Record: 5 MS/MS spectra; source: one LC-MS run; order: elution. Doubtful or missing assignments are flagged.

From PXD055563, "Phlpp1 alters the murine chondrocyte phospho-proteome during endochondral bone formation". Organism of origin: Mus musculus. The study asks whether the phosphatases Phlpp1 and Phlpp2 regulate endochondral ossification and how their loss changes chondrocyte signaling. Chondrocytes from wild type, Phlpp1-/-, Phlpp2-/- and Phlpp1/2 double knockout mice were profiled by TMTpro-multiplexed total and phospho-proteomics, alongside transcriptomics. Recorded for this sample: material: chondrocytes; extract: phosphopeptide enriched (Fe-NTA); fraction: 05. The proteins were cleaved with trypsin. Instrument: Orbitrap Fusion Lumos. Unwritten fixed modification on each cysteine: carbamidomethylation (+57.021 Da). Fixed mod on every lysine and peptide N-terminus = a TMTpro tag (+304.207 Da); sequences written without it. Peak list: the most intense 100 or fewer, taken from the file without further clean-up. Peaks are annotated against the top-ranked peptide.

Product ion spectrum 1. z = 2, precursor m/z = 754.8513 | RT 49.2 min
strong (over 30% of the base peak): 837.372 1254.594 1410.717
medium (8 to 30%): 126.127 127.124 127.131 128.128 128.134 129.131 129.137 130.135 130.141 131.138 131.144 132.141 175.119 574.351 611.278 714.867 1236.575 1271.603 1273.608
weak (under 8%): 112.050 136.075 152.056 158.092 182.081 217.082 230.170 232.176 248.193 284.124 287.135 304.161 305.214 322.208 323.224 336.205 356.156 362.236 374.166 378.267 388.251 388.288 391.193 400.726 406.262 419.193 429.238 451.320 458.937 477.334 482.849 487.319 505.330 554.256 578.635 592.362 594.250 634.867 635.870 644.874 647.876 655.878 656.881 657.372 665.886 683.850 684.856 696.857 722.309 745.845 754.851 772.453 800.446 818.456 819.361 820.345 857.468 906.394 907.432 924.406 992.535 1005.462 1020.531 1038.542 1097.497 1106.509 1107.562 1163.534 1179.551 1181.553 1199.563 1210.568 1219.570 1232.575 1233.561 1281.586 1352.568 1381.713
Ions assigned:
ion	m/z
y1+	175.119
y2+	304.161
y3+	391.193
y4+	554.256
y5+	611.278
y7+	837.372
y7++	419.193
b1+	406.262
b2+	505.330
y1-NH3+	158.092
y2-NH3+	287.135
y3-NH3+	374.166
y5-NH3+	594.250
y6-H2O+	722.309
y7-H2O+	819.361
y7-NH3+	820.345
y8-H3PO4+	906.394
y9-H3PO4+	1005.462
b2-H2O+	487.319
b3-H3PO4+	574.351
b5-H3PO4+	800.446
b6-H3PO4+	857.468
b7-H3PO4+	1020.531
b8-H3PO4+	1107.562
a1+	378.267
a2+	477.334
prec-H2O++	745.845
prec++	754.851
int(PEG)	284.124
imm Y	136.075
intact tag	305.214
reporter ion	126.127
reporter ion	127.124
reporter ion	127.131
reporter ion	128.128
reporter ion	128.134
reporter ion	129.131
reporter ion	129.137
reporter ion	130.135
reporter ion	130.141
reporter ion	131.138
reporter ion	131.144
reporter ion	132.141
Possible peptides:
* TVS[+79.9663]PEGYSER (confidence 99%)
Mass error: +0.0 ppm | Backbone bonds with an ion: 8 of 9 | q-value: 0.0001 | Protein match: NK-tumor recognition protein (Nktr, P30415) | Order not shown by the fragments: P4-E5

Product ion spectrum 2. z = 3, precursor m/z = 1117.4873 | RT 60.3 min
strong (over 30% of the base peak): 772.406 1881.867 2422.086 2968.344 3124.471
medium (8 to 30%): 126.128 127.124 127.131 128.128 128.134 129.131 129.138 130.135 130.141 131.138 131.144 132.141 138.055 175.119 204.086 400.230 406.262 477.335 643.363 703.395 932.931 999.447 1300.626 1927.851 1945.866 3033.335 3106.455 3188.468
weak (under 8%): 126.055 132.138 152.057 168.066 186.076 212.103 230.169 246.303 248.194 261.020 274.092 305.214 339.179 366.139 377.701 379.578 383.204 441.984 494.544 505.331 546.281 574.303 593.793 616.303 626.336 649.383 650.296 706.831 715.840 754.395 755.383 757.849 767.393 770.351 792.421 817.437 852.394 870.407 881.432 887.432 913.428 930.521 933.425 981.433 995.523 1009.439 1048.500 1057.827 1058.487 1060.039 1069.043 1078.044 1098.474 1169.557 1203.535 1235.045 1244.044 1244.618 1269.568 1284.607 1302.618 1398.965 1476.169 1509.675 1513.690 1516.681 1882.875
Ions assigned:
ion	m/z
y1+	175.119
y3+	400.230
y5+	643.363
y6+	772.406
y7+	887.432
y10++	593.793
y11+	1300.626
y17+	1945.866
b1+	406.262
b2+	505.331
b4+	767.393
b6+	881.432
y3-NH3+	383.204
y5-NH3+	626.336
y6-H2O+	754.395
y6-NH3+	755.383
y6-H2O++	377.701
y7-NH3+	870.407
y8-NH3+	999.447
y10-NH3+	1169.557
y13-NH3+	1513.690
y17-CH4SO+	1881.867
y17-H2O+	1927.851
b4-CH4SO+	703.395
b6-CH4SO+	817.437
b7-CH4SO+	930.521
a2+	477.335
intact tag	305.214
reporter ion	126.128
reporter ion	127.124
reporter ion	127.131
reporter ion	128.128
reporter ion	128.134
reporter ion	129.131
reporter ion	129.138
reporter ion	130.135
reporter ion	130.141
reporter ion	131.138
reporter ion	131.144
reporter ion	132.138
reporter ion	132.141
y17-CH4SO+ isotope	1882.875
Possible peptides:
* TVM[+15.9949]DGGLES[+79.9663]DGPNM[+15.9949]TENGLEDESRPQR (confidence 90%)
Mass error: +0.0 ppm | Backbone bonds with an ion: 12 of 26 | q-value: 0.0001 | Protein match: FMR1 autosomal homolog 2 (Fxr2, A0A991EKZ2) | Order not shown by the fragments: M3-D4, L7-D10, G11-E16, G18-E20, S23-R24, P25-Q26

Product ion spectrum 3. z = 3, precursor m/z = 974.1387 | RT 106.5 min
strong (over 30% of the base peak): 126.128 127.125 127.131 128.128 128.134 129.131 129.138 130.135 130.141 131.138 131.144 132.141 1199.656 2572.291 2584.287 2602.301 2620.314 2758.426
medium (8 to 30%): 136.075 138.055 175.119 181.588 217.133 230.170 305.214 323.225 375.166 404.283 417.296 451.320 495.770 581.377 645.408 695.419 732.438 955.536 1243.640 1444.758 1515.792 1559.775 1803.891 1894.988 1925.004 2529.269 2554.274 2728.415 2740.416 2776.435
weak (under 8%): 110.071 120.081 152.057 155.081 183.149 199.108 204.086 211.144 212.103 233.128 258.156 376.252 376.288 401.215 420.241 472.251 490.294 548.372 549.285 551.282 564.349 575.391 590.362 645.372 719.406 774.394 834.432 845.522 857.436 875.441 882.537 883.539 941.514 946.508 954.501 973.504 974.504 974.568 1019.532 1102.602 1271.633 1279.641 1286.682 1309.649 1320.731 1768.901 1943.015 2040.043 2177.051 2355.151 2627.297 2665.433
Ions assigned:
ion	m/z
y1+	175.119
y5+	645.372
y8+	1019.532
b1+	404.283
b2+	590.362
b3+	719.406
b4+	834.432
b5++	495.770
y2-CH4SO+	258.156
y5-CH4SO+	581.377
y6-CH4SO+	695.419
y8-CH4SO+	955.536
y9-CH4SO+	1102.602
y10-CH4SO+	1199.656
b8-H2O+	1243.640
b12-H3PO4+	1559.775
b14-H3PO4+	1803.891
a1+	376.288
imm F	120.081
imm Y	136.075
intact tag	305.214
reporter ion	126.128
reporter ion	127.125
reporter ion	127.131
reporter ion	128.128
reporter ion	128.134
reporter ion	129.131
reporter ion	129.138
reporter ion	130.135
reporter ion	130.141
reporter ion	131.138
reporter ion	131.144
reporter ion	132.141
Possible peptides:
* VWEDRPSSAGST[+79.9663]PFPYNPLIM[+15.9949]R (confidence 40%)
* VWEDRPSSAGS[+79.9663]TPFPYNPLIM[+15.9949]R (confidence 20%)
* VWEDRPSS[+79.9663]AGSTPFPYNPLIM[+15.9949]R (confidence 15%)
* VWEDRPS[+79.9663]SAGSTPFPYNPLIM[+15.9949]R (confidence 10%)
Localization is not certain.
Protein match: Nuclear receptor corepressor 2 (Ncor2, Q9WU42)

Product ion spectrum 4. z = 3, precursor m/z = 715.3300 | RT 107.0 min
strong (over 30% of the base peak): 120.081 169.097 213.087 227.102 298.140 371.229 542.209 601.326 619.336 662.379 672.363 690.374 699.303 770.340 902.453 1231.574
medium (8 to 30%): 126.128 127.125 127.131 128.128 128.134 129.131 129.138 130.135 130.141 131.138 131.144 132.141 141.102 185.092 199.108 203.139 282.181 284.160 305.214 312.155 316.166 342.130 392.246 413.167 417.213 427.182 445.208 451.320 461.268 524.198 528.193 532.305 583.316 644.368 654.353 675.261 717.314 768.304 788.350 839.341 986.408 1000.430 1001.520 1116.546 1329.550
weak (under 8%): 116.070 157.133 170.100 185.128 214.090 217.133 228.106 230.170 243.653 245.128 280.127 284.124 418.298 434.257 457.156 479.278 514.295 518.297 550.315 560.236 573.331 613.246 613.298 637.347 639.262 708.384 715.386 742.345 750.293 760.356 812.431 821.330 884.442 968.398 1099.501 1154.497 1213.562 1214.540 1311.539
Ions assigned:
ion	m/z
y2+	203.139
y4+	371.229
y5+	518.297
b1+	392.246
b2+	479.278
b3+	550.315
b4+	717.314
b5+	788.350
b7+	1000.430
b8+	1099.501
b10+	1329.550
y2-H2O+	185.128
b2-H2O+	461.268
b3-H2O+	532.305
b4-H3PO4+	619.336
b4-H2O+	699.303
b5-H3PO4+	690.374
b5-H2O+	770.340
b7-H3PO4+	902.453
b8-H3PO4+	1001.520
b9-H3PO4+	1116.546
b10-H3PO4+	1231.574
b10-H2O+	1311.539
a5+	760.356
int(PEA-H2O)	280.127
int(PAL)	282.181
int(APD)	284.124
int(PEA)	298.140
int(PDV)	312.155
int(AFP)	316.166
int(DPE)	342.130
int(DPEA)	413.167
int(PDVD)	427.182
int(PEAF)	445.208
int(DDPE)	457.156
int(PDVDD)	542.209
int(PEAFPA)	613.298
int(PDVDDP)	639.262
imm F	120.081
intact tag	305.214
reporter ion	126.128
reporter ion	127.125
reporter ion	127.131
reporter ion	128.128
reporter ion	128.134
reporter ion	129.131
reporter ion	129.138
reporter ion	130.135
reporter ion	130.141
reporter ion	131.138
reporter ion	131.144
reporter ion	132.141
Possible peptides:
* SSAS[+79.9663]APDVDDPEAFPALA (confidence 75%)
* SS[+79.9663]ASAPDVDDPEAFPALA (confidence 20%)
Localization is not certain.
Protein match: SERPINE1 mRNA-binding protein 1 (Serbp1, Q9CY58)

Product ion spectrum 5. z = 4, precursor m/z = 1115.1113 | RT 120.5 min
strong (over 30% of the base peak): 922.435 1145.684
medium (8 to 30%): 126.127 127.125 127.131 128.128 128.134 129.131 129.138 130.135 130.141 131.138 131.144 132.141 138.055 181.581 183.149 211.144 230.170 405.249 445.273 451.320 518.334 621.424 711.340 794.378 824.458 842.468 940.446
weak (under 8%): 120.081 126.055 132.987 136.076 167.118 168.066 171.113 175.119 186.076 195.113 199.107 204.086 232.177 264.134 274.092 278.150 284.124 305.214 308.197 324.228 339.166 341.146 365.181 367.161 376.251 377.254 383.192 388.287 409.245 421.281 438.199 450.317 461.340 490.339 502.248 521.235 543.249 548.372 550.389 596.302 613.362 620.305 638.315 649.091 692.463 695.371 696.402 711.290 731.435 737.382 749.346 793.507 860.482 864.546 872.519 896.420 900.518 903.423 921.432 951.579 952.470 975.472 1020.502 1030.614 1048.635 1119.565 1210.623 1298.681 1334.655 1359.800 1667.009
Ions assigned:
ion	m/z
y1+	451.320
y2+	550.389
y3+	621.424
y4+	692.463
y5+	793.507
y6+	864.546
y7+	951.579
y8+	1048.635
y9+	1145.684
y14+	1667.009
b1+	376.251
b2+	543.249
b4+	711.340
b6+	940.446
y8-H2O+	1030.614
b2-H3PO4+	445.273
b4-H3PO4+	613.362
b5-H2O+	794.378
b6-H3PO4+	842.468
b6-H2O+	922.435
b11-H3PO4+	1359.800
int(PP-CO)	167.118
int(AV)	171.113
int(PL-CO)	183.149
int(PP)	195.113
int(TP)	199.107
int(PL)	211.144
int(PDA)	284.124
int(PPL)	308.197
int(PLL)	324.228
int(GPDA)	341.146
int(PGPD)	367.161
int(PPST)	383.192
int(PPPL)	405.249
int(PTPL)	409.245
int(PPLL)	421.281
int(PGPDA)	438.199
int(PPPLL)	518.334
intact tag	305.214
reporter ion	126.127
reporter ion	127.125
reporter ion	127.131
reporter ion	128.128
reporter ion	128.134
reporter ion	129.131
reporter ion	129.138
reporter ion	130.135
reporter ion	130.141
reporter ion	131.138
reporter ion	131.144
reporter ion	132.141
Possible peptides:
* AS[+79.9663]PATQPPPLLPPSTPGPDATVVGSAPTPLLPPSATAAVK (confidence 90%)
Mass error: +0.1 ppm | Backbone bonds with an ion: 14 of 39 | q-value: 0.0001 | Protein match: KH domain-containing, RNA-binding, signal transduction-associated protein 1 (Khdrbs1, Q60749) | Order not shown by the fragments: P3-A4, T5-Q6, P7-A26, P27-L31